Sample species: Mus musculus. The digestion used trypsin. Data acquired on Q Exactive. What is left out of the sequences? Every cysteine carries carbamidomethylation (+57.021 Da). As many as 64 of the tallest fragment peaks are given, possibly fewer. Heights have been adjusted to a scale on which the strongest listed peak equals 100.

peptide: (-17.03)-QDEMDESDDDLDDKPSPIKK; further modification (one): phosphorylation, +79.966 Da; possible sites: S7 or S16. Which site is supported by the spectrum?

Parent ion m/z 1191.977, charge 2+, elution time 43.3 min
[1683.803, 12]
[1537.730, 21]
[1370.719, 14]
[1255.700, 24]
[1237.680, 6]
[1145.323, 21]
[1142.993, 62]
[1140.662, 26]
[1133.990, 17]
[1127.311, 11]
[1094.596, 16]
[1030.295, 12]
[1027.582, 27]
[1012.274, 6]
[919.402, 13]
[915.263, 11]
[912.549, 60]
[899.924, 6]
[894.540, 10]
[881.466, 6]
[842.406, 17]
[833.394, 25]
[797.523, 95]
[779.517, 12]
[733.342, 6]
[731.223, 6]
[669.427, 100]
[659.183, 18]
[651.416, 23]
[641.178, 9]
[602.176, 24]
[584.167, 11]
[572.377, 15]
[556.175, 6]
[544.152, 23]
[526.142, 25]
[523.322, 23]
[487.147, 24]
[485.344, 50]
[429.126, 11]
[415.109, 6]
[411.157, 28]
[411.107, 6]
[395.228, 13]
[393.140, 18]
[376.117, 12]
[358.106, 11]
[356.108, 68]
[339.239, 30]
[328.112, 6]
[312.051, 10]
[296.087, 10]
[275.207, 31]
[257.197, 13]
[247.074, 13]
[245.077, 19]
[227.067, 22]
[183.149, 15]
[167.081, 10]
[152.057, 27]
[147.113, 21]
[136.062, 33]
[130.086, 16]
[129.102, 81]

Agreement with y6 at 669.427, y7 at 797.523 and y8 at 912.549 is found for S7 but not for S16. The modification resides on S7; written in full, (-17.03)-QDEMDES(+79.97)DDDLDDKPSPIKK.

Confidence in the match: confident
Assignments: 147.113 -> y1 | 275.207 -> y2 | 485.344 -> y4 | 572.377 -> y5 | 669.427 -> y6 | 797.523 -> y7 | 912.549 -> y8 | 1027.582 -> y9 | 1140.662 -> y10 | 1370.719 -> y12 | 227.067 -> b2 | 356.108 -> b3 | 487.147 -> b4 | 602.176 -> b5 | 731.223 -> b6 | 129.102 -> y1-H2O | 130.086 -> y1-NH3 | 257.197 -> y2-H2O | 651.416 -> y6-H2O | 779.517 -> y7-H2O | 894.540 -> y8-H2O | 1237.680 -> y11-H2O | 1683.803 -> y15-H3PO4 | 842.406 -> y15-H3PO4^2 | 899.924 -> y16-H3PO4^2 | 584.167 -> b5-H2O | 915.263 -> b8-H3PO4 | 1030.295 -> b9-H3PO4 | 1145.323 -> b10-H3PO4 | 328.112 -> a3 | 1142.993 -> parent-H3PO4^2 | 245.077 -> DE internal | 247.074 -> MD internal | 339.239 -> PIK internal | 358.106 -> DEM-H2O internal | 376.117 -> DEM internal | 395.228 -> PSPI internal | 523.322 -> PSPIK internal